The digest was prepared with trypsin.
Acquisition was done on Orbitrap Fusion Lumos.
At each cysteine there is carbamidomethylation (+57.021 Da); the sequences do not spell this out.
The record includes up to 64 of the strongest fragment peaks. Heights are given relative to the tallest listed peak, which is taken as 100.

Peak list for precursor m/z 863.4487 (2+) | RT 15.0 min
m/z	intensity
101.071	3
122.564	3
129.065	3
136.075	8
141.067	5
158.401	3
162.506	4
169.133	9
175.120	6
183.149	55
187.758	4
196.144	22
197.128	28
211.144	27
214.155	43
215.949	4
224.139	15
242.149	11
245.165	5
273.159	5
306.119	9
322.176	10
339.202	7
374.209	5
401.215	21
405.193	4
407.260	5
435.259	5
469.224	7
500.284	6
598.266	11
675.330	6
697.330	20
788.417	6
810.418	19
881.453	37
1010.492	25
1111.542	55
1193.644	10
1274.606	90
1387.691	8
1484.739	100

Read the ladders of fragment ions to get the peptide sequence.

With m/z 863.4487 and charge 2+, the precursor has a neutral mass of 1724.883 Da.

y series, C-terminal end first, starting from the mass of water plus a proton (19.018):
y1 175.120: +156.102 = R
y3 469.224: +294.104 = possibly F + M(+15.99), or M + Y (order not shown)
y4 598.266: +129.042 = E
y5 697.330: +99.064 = V
y6 810.418: +113.088 = L/I
y7 881.453: +71.035 = A
y8 1010.492: +129.039 = E
y9 1111.542: +101.050 = T
y10 1274.606: +163.064 = Y
y11 1387.691: +113.085 = L/I
y12 1484.739: +97.048 = P
How far from the last y ion to MH+? 241.15 = possibly L/I + Q (order not shown)

Take a proton (1.007) as the start and read the b series from the N-terminus:
b2 242.149: +241.142 = possibly L/I + Q (order not shown)
b3 339.202: +97.053 = P

Reading, N- to C-terminus: {241.142}PLYTEALVE{294.104}R (unresolved stretches are given as masses). L stands for leucine or isoleucine, which have the same mass.

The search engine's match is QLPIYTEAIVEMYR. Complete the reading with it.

241.142 Da is QL, whose residues add up to 241.143.
294.104 Da is MY, whose residues add up to 294.104.
Its calculated mass is 1724.881 Da, and the precursor gives 1724.883.

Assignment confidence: 99%
Peak labels: 101.071 (a1), 136.075 (Y immonium), 175.120 (y1), 183.149 (internal LP-CO), 211.144 (internal LP), 214.155 (a2), 224.139 (b2-H2O), 242.149 (b2), 322.176 (b3-NH3), 339.202 (b3), 374.209 (internal PIY), 435.259 (b4-NH3), 469.224 (y3), 598.266 (y4), 675.330 (internal PIYTEA), 697.330 (y5), 810.418 (y6), 881.453 (y7), 1010.492 (y8), 1111.542 (y9), 1274.606 (y10), 1387.691 (y11), 1484.739 (y12)